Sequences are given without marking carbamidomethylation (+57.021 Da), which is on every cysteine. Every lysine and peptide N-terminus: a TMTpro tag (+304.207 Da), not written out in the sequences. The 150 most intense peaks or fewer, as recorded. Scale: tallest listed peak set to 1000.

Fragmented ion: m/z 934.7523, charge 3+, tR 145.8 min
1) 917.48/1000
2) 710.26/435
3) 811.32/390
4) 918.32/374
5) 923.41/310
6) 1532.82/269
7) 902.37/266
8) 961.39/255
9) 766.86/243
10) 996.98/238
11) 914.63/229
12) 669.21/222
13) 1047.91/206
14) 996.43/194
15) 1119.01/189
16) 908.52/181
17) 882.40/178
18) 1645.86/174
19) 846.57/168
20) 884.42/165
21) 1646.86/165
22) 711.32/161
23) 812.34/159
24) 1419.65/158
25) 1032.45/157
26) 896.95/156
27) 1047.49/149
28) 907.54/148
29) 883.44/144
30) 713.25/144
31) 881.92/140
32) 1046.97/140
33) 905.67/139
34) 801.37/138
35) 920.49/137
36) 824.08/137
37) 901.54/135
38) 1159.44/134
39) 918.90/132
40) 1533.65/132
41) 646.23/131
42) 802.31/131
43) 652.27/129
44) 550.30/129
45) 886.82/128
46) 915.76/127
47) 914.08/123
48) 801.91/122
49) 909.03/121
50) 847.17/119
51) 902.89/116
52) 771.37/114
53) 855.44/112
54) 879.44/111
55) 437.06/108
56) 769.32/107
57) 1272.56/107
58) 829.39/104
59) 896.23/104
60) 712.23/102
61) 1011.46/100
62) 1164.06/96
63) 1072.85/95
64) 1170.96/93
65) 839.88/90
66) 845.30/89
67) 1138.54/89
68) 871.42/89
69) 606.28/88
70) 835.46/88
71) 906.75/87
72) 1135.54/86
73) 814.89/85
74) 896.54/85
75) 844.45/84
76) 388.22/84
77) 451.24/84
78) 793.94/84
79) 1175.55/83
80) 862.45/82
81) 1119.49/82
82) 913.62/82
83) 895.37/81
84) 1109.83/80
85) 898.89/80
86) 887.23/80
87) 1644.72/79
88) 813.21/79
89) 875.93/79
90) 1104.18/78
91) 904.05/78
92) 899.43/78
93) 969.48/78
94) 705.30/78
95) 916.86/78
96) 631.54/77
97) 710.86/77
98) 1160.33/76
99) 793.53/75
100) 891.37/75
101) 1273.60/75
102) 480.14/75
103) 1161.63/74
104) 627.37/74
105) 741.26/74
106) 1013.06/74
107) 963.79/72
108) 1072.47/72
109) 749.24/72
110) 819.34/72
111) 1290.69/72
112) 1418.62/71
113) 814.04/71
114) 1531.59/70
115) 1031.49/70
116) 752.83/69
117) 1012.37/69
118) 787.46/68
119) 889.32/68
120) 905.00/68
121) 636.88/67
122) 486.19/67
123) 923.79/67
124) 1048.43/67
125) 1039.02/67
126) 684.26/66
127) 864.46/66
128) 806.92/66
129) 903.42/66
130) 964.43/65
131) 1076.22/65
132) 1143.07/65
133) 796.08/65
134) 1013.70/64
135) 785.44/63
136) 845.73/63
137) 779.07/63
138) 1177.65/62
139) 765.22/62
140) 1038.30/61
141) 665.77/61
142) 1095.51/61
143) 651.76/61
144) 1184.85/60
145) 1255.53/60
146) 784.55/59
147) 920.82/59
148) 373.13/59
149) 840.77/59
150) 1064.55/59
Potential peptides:
- EYGFTEEEEIIM(ox)EATCLM(ox)DR (0.90)
PTMs: oxidation on M12 and oxidation on M18
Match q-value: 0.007
Fragment matches: 437.06 (y3), 550.30 (y4), 710.26 (y5), 801.37 (b4), 811.32 (y6), 812.34 (y6 isotope), 882.40 (y7), 884.42 (b5-H2O), 896.54 (b12^2+), 902.37 (b5), 996.43 (b14^2+), 1011.46 (y8), 1012.37 (y8 isotope), 1031.49 (b6), 1046.97 (b15^2+), 1418.62 (b9), 1531.59 (b10), 1644.72 (b11)

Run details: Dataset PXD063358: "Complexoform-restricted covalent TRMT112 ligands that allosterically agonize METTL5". Species sampled: Homo sapiens. Recorded for this sample: strain: Ramos; material: cells; extract: streptavidin enrichment of probe-labelled proteins (protein-directed ABPP); method: TMT multiplex, MS3, Orbitrap; multiplexed conditions: DMSO or competitors FWG-1A, FWG-1B, FWG-2A, FWG-2B (50 µM, 3 h) followed by alkyne probes FWG-3A, FWG-3B, FWG-4A, FWG-4B (10 µM, 1 h); fraction: 03. The peptides result from digestion with trypsin. Precursors were fragmented using CID. The fragment scans are low resolution (about ±0.5 m/z).